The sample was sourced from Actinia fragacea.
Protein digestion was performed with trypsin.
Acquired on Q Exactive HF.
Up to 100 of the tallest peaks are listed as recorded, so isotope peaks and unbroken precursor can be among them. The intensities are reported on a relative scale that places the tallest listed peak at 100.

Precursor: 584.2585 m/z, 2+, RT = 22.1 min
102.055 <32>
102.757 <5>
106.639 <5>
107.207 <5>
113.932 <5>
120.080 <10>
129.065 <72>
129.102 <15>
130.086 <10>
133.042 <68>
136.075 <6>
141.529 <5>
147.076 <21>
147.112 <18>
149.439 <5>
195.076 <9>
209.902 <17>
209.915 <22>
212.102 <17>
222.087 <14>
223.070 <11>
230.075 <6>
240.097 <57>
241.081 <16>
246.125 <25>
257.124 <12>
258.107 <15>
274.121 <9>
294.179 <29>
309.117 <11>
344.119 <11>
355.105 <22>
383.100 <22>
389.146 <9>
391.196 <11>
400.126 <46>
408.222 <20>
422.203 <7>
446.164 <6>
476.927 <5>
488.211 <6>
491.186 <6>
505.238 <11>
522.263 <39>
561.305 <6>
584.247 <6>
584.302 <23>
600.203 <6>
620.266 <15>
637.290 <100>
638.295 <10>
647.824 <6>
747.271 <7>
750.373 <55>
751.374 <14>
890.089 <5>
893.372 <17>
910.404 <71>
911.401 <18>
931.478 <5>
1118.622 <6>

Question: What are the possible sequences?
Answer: {"EQC(cam)LDNNFK": "confident, 99%"}

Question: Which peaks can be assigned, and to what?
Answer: 147.112 [y1], 294.179 [y2], 408.222 [y3], 522.263 [y4], 637.290 [y5], 750.373 [y6], 910.404 [y7], 258.107 [b2], 129.102 [y1-18], 130.086 [y1-17], 391.196 [y3-17], 505.238 [y4-17], 620.266 [y5-17], 893.372 [y7-17], 240.097 [b2-18], 241.081 [b2-17], 400.126 [b3-18], 102.055 [a1], 230.075 [int. DN], 246.125 [int. C(cam)L-28], 274.121 [int. C(cam)L], 344.119 [int. DNN], 389.146 [int. C(cam)LD], 491.186 [int. DNNF], 120.080 [imm(F)], 133.042 [imm(C(cam))], 638.295 [y5 isotope], 751.374 [y6 isotope], 911.401 [y7 isotope]

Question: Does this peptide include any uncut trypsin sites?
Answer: No.

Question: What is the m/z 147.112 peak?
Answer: Ion: y1. m/z: 147.112. Corresponds to the last residue (K), charge 1+.

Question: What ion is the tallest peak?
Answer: m/z: 637.290 | Ion: y5 | Description: the last 5 residues (DNNFK), charge 1+

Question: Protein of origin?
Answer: Integumentary mucin C.1-like (LOC116298803, A0A6P8IC48, Actinia tenebrosa), residues 100 to 108.